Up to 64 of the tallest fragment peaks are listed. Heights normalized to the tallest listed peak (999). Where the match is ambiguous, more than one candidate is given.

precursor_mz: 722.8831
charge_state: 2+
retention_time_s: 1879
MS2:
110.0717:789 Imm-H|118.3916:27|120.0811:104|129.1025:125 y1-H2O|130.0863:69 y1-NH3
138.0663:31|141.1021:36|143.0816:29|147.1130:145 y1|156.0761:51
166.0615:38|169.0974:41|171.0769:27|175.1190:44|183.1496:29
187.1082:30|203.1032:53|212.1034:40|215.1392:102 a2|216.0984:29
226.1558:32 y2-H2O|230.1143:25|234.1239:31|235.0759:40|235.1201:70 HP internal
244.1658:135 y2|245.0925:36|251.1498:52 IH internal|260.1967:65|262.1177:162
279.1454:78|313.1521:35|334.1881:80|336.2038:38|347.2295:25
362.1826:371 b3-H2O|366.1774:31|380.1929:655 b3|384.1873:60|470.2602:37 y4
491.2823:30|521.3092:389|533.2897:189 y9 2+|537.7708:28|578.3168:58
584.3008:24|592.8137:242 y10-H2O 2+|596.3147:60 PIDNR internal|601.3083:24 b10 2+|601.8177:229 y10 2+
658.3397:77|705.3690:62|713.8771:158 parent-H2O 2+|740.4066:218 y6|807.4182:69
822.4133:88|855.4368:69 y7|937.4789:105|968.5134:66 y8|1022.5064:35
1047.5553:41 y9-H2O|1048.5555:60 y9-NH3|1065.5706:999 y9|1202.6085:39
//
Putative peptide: EIHPIDNRPEPK, 98%
Elemental formula: C63H101N19O20
Theoretical neutral mass: 1443.7470 Da
Intensity explained: 68%
Backbone bonds with an ion: 8 of 11
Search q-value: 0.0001
Species: Caenorhabditis elegans
Neutral mass: 1443.752 Da
Order not fixed by the main ion series: E1-I2, N7-R8, P9-E10

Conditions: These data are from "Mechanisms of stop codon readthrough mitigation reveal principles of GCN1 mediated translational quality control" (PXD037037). The study covers Caenorhabditis elegans and Homo sapiens. Protease used: trypsin. The instrument was Q Exactive HF, and the fragmentation method was HCD.